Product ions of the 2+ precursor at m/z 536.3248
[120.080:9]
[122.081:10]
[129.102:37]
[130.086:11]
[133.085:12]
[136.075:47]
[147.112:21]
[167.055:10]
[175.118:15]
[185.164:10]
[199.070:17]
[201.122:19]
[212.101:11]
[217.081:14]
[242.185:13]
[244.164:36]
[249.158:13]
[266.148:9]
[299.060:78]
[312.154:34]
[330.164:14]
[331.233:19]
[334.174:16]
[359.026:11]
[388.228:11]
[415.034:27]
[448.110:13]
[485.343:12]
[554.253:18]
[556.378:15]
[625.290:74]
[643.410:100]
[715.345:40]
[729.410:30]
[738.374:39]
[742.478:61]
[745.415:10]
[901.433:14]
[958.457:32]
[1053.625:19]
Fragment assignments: {"147.112": "y1", "244.164": "y2", "485.343": "y4", "556.378": "y5", "643.410": "y6", "742.478": "y7", "217.081": "b2", "330.164": "b3", "129.102": "y1-18", "130.086": "y1-17", "199.070": "b2-18", "312.154": "b3-18"}
Ranked matches:
  ESIVSALKPK - 99%
PTMs: none; Chemical formula: C48H86N12O15; Precursor mass error: +1.4 ppm; Backbone bonds with an ion: 7 of 9; Order not fixed by the main ion series: E1-S2, L7-K8

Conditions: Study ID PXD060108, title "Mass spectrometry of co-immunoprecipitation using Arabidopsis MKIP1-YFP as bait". The sample derives from Arabidopsis thaliana. Experimental condition: strain: Col-0; extract: anti-YFP co-immunoprecipitate. Proteins were digested with trypsin. The peptides were measured on Q Exactive. Peaks come from MaxQuant's processed lists, in which most multiply charged fragments are given as 1+.